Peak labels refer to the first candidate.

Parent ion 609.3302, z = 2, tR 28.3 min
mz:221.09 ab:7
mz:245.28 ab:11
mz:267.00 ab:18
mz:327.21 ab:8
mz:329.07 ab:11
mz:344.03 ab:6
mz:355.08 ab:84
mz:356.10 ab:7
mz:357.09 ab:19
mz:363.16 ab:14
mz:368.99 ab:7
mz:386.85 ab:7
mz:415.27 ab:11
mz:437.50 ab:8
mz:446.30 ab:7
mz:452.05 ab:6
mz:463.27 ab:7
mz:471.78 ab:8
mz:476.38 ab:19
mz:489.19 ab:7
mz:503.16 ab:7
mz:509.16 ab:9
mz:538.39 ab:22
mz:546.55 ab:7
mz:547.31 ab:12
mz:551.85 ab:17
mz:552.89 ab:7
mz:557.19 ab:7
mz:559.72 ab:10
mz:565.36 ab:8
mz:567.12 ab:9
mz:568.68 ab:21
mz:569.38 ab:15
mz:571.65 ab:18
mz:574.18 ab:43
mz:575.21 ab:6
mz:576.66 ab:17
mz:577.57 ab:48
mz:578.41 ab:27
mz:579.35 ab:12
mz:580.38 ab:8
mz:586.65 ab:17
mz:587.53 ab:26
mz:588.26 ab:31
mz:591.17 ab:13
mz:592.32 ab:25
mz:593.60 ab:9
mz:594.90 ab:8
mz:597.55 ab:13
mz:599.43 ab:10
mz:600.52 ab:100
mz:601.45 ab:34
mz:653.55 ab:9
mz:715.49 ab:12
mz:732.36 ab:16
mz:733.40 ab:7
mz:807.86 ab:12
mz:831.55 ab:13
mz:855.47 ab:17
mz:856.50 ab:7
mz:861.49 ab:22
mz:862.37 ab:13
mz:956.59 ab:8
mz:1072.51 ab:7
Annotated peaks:
363.16  y3 +TDK
476.38  y4 +L
732.36  y6 +QK
831.55  y7 +V
538.39  y9++ +DE
574.18  y10++ +A
855.47  b8
956.59  b9 +T
471.78  y8-H2O++
600.52  precursor-H2O++
733.40  y6 13C
856.50  b8 13C
Top candidate: AADEVQKLTDK, secure, 99%
PTMs: none; Error: +13.1 ppm; Cleavages seen: 7 of 10; Order not shown by the fragments: D3-E4, Q6-K7, D10-K11

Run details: Experimental condition: organism: Azotobacter chroococcum; strain: NCIMB 8003; material: cells. The sample was digested using trypsin. Spectra were acquired by CID fragmentation; the instrument was Orbitrap Fusion. Fragment m/z values are accurate only to about 0.5.